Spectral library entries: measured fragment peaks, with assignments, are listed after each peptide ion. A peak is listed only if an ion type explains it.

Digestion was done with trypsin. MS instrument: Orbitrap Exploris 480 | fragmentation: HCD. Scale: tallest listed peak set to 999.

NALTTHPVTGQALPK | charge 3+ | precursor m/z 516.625
110.072 409 imm(H)
129.103 296 y1-H2O
147.114 220 y1
158.093 758 a2
186.088 381 b2
226.156 154 y2-H2O
239.115 146 int(TH)
244.167 816 y2
282.147 81 b3-NH3
299.176 106 b3
340.164 199 int(TTH)
453.249 89 int(LTTH)
455.774 149 y9(2+)
524.303 249 y10(2+)
554.296 121 int(PVTGQA)
613.369 80 y6
625.349 390 y12(2+)
672.882 97 y13-H2O(2+)
681.893 293 y13(2+)
714.412 289 y7
717.404 87 y14(2+)
910.542 999 y9
P(correct): 99%

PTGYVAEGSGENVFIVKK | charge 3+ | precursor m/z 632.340
102.056 529 imm(E)
120.082 735 imm(F)
129.103 999 y1-H2O
136.076 420 imm(Y)
147.114 341 y1
171.114 497 a2
275.209 397 y2
374.279 356 y3
419.197 360 b4
487.363 279 y4
518.262 355 b5
589.313 515 b6
634.434 871 y5
689.371 401 y13(2+)
847.540 334 y7
1033.604 354 y9
1177.664 494 y11
1306.729 277 y12
P(correct): 99%

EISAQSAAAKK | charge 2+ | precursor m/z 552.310
101.071 62 imm(Q)
102.056 40 a1
129.103 145 y1-H2O
130.087 43 y1-NH3
131.082 57 int(SA-CO)
147.114 91 y1
159.077 75 int(SA)
215.140 842 a2
225.125 81 b2-H2O
243.135 151 b2
275.210 84 y2
287.136 55 int(SAQ)
301.152 38 int(SAAA)
312.157 168 b3-H2O
343.698 48 y7-NH3(2+)
346.247 74 y3
352.209 37 y7(2+)
383.194 81 b4-H2O
387.729 54 y8(2+)
417.285 84 y4
431.246 239 y9(2+)
487.788 63 y10(2+)
488.324 95 y5
543.305 386 precursor-H2O(2+)
575.354 391 y6
685.402 42 y7-H2O
686.387 147 y7-NH3
703.413 263 y7
774.452 236 y8
843.474 36 y9-H2O
844.461 44 y9-NH3
861.484 999 y9
P(correct): 99%